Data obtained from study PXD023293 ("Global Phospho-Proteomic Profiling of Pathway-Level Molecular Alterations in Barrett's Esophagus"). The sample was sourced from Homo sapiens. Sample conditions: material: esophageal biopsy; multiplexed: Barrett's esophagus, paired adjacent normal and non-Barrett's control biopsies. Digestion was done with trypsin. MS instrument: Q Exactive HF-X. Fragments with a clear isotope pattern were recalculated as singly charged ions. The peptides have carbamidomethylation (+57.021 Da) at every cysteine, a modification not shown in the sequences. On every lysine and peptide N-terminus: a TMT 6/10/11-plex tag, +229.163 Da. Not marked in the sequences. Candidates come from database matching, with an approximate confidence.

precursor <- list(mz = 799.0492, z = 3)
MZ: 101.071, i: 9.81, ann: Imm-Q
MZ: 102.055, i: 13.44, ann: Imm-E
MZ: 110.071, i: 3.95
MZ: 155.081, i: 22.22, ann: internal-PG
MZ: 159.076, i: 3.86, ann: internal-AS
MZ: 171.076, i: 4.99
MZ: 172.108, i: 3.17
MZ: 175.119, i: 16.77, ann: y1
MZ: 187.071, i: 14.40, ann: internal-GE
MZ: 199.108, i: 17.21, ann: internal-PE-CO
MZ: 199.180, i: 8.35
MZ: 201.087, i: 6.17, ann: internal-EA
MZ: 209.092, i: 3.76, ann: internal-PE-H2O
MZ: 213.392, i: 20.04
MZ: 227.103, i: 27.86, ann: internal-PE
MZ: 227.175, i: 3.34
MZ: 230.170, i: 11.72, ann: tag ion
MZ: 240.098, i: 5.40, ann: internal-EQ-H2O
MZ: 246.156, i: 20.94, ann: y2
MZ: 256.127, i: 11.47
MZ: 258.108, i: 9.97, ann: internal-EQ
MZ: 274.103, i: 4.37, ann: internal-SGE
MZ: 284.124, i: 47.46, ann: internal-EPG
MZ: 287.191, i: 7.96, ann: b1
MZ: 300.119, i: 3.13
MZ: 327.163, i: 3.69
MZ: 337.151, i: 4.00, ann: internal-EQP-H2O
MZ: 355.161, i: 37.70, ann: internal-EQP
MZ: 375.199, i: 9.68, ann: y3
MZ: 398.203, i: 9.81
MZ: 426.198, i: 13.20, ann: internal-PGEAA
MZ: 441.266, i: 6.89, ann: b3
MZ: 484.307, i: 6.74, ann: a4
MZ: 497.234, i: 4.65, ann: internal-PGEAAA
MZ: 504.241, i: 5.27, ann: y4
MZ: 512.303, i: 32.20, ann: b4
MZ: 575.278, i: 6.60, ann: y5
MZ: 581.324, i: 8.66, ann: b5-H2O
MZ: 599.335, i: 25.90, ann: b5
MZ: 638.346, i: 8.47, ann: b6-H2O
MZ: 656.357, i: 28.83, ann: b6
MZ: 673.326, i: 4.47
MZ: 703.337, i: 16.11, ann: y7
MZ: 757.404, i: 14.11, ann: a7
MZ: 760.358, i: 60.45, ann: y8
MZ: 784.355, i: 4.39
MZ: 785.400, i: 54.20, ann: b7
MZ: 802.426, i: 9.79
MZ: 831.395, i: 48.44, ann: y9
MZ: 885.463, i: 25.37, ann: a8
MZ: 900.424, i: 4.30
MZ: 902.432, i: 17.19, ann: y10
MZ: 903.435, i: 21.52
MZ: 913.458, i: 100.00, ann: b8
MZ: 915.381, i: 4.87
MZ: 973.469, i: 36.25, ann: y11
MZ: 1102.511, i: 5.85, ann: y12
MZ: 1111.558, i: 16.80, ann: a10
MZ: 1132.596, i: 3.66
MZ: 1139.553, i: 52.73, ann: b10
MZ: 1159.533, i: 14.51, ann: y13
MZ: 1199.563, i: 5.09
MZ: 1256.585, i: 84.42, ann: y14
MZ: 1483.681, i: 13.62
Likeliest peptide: GPGASGEQPEPGEAAAGGAAEEAR 0.99
Mods: only the fixed ones
Theoretical neutral mass: 2394.1250 Da
Bonds covered: 20 of 23
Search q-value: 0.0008
Organism: Homo sapiens
Residues whose order the peaks leave open: P2-G3, P9-E10, G18-A19